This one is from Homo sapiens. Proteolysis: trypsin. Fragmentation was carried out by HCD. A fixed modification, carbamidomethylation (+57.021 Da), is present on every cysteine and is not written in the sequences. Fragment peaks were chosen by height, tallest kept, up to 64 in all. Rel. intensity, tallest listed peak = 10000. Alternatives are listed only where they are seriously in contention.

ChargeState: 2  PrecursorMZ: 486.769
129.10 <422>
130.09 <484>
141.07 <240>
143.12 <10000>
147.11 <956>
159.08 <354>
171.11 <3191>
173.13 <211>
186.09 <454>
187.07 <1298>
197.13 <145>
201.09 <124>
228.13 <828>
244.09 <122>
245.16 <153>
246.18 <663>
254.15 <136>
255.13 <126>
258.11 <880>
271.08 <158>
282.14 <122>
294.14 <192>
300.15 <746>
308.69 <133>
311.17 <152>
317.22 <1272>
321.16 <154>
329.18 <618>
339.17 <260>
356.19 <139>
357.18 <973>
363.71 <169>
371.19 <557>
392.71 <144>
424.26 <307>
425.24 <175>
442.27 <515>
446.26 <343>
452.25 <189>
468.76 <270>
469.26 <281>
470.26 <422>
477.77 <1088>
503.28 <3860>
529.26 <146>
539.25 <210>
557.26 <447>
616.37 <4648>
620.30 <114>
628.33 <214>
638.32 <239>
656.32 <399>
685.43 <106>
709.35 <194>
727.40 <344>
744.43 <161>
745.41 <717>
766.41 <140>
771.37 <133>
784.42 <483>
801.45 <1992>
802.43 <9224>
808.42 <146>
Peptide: GLGQ[Deamidated]LGEAVK
Confidence: 0.99
Protein: Soluble scavenger receptor cysteine-rich domain-containing protein SSC5D (SSC5D, A1L4H1)
Position in protein: 1534-1543
Species: Homo sapiens
Precursor neutral mass: 971.523 Da
Fragment assignments: 129.10: y1-H2O; 130.09: y1-NH3; 143.12: a2; 147.11: y1; 159.08: internal-GQ[Deamidated]-CO; 171.11: b2; 187.07: internal-GQ[Deamidated]; 201.09: internal-EA; 228.13: b3; 246.18: y2; 258.11: internal-GEA; 300.15: internal-LGQ[Deamidated]; 308.69: y6^2; 317.22: y3; 329.18: a4; 339.17: b4-H2O; 357.18: b4; 371.19: internal-LGEA; 392.71: y8-H2O^2; 442.27: a5; 446.26: y4; 452.25: b5-H2O; 470.26: b5; 477.77: p-H2O^2; 503.28: y5; 616.37: y6; 628.33: a7; 638.32: b7-H2O; 656.32: b7; 709.35: b8-H2O; 727.40: y7-H2O; 745.41: y7; 784.42: y8-H2O; 802.43: y8; 808.42: b9-H2O